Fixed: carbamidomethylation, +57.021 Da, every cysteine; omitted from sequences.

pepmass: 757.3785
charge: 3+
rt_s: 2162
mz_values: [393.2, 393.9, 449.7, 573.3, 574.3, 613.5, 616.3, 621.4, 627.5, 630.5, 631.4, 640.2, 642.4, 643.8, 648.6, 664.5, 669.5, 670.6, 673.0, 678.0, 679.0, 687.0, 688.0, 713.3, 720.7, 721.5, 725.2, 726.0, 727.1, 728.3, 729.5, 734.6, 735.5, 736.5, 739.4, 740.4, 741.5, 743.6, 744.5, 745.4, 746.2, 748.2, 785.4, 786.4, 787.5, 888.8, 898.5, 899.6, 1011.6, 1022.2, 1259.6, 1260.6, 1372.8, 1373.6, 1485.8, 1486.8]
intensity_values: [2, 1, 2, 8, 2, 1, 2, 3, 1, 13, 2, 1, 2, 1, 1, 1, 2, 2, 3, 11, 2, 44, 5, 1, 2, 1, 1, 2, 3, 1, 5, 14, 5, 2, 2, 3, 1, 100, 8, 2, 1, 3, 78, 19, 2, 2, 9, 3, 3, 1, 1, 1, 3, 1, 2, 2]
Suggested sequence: GFQSIHE(+14.02)SDMLLLPDPETAR 30%; else GFQSIHESD(+14.02)MLLLPDPETAR 5%
The fragments leave the site open.
Peak annotations (best match): y5 (573.3) | y7 (785.4) | y7²⁺ (393.2) | y8 (898.5) | y9 (1011.6) | y13²⁺ (729.5) | b11²⁺ (630.5) | b12 (1372.8) | b12²⁺ (687.0) | b13²⁺ (743.6) | b11-H2O²⁺ (621.4) | b12-H2O²⁺ (678.0) | b13-H2O²⁺ (734.6) | y5 iso1 (574.3) | y7 iso1 (786.4) | y8 iso1 (899.6) | b12 iso1 (1373.6)

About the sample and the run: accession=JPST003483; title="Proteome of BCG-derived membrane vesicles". Taxon: Mycobacterium tuberculosis variant bovis BCG. Recorded for this sample: strain: BCG; material: membrane vesicles; extract: SDS-PAGE in-gel tryptic digest. The sample was digested using trypsin. Acquisition instrument: LTQ Orbitrap Velos Pro. Fragment m/z values are accurate only to about 0.5.